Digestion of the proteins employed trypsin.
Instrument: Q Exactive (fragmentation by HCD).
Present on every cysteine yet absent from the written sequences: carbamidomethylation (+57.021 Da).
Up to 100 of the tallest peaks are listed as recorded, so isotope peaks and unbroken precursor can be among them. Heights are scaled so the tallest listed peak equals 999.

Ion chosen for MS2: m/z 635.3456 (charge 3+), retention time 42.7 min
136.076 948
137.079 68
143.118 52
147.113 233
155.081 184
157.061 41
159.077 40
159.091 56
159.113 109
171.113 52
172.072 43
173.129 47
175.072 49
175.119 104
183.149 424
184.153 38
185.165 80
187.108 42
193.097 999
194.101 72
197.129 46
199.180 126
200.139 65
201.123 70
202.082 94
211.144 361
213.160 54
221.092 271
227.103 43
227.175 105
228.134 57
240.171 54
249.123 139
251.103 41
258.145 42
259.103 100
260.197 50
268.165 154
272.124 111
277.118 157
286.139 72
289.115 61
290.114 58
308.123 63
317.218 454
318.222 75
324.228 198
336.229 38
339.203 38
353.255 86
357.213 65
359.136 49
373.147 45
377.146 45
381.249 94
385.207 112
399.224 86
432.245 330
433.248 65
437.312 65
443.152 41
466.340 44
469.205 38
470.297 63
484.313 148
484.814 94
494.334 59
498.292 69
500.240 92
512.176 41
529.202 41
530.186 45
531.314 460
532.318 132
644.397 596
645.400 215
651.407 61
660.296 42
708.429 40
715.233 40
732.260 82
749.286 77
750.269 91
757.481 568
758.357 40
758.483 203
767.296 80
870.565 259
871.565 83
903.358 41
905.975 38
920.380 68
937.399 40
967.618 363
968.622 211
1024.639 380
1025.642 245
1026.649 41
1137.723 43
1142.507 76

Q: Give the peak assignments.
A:
ion	m/z
a2	193.10
immonium Y	136.08
y6	644.40
y7	757.48
y5	531.31
y3	317.22
internal-PL-CO	183.15
y10	1024.64
y9	967.62
internal-PL	211.14
y4	432.25
b2	221.09
y8	870.57
y10 M+1	1025.64
y1	147.11
y6 M+1	645.40
y9 M+1	968.62
y7 M+1	758.48
internal-PLL	324.23
internal-GP	155.08
internal-IGP	268.17
y9^2	484.31
y5 M+1	532.32
internal-LL-CO	199.18
internal-IVDG	385.21
internal-VDG	272.12
y3^2	159.11
internal-LL	227.18
internal-NSG	259.10
y9^2 M+1	484.81
internal-IGPL	381.25
internal-SN	202.08
b8-NH3	750.27
y8 M+1	871.57
internal-IV-CO	185.17
b8	767.30
b8-H2O	749.29
y3 M+1	318.22
a2 M+1	194.10
internal-DGL	286.14
b10-NH3	920.38
immonium Y M+1	137.08
y4 M+1	433.25
internal-NI-CO	200.14
internal-PLLI	437.31
b3	308.12
internal-SSN	289.12
internal-PLLIVD	651.41
b3-H2O	290.11
internal-NI	228.13
internal-IV	213.16
internal-IG	171.11
internal-IG-CO	143.12
y2	260.20
internal-SS	175.07
b4-H2O	377.15
internal-NSGN	373.15
internal-GN	172.07
y11	1137.72
internal-SS-H2O	157.06
y10 M+2	1026.65
internal-YS	251.10
b10	937.40
internal-PL-CO M+1	184.15

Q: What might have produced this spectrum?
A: GYSSNSGNIGPLLIVDGLK
Match confidence: 0.99
Not ruled out: none in contention

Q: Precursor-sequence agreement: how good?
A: The deviation from the calculated m/z of 635.3423 is +5.2 ppm.

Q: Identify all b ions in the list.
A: b2, b3, b8 and b10.